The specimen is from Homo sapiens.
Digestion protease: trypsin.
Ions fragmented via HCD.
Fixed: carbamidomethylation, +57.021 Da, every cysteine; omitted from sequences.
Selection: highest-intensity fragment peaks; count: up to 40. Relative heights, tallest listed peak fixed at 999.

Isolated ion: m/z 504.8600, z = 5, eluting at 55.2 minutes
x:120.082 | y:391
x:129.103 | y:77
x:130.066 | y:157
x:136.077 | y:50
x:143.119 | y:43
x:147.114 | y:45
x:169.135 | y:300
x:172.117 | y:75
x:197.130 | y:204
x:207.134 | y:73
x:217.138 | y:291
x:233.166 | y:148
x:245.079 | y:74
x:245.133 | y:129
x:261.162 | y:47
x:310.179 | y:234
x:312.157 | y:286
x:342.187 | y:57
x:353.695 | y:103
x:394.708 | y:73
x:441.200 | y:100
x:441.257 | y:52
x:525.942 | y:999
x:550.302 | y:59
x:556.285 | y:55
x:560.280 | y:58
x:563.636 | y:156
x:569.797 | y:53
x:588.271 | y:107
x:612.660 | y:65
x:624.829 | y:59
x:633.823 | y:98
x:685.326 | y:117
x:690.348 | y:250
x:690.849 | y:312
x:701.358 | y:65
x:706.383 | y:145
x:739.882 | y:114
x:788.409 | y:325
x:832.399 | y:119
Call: MLPVDEFLPVMYNKHPVAEYK - fairly high
Calculated mass: 2519.2593 Da; Bonds covered: 13 of 20; Species: Homo sapiens; Residues the ladder does not order: M1-L2, Y12-H15, P16-E19
Assignments:
mz,ion
120.082,F immonium
129.103,y1-H2O
136.077,Y immonium
147.114,y1
169.135,internal-PV-CO
197.130,internal-PV
217.138,a2
233.166,internal-FL-CO
245.079,internal-DE
245.133,b2
261.162,internal-FL
310.179,y2
312.157,internal-PVD
342.187,b3
353.695,y6(2+)
441.200,internal-PVDE
441.257,b4
525.942,y13(3+)
556.285,b5
560.280,internal-PVAEY
563.636,y14(3+)
588.271,internal-PVDEF
612.660,y15(3+)
624.829,y10(2+)
685.326,b6
690.348,y11(2+)
690.849,y11(2+) isotope
701.358,internal-PVDEFL
706.383,y6
739.882,y12(2+)
788.409,y13(2+)
832.399,b7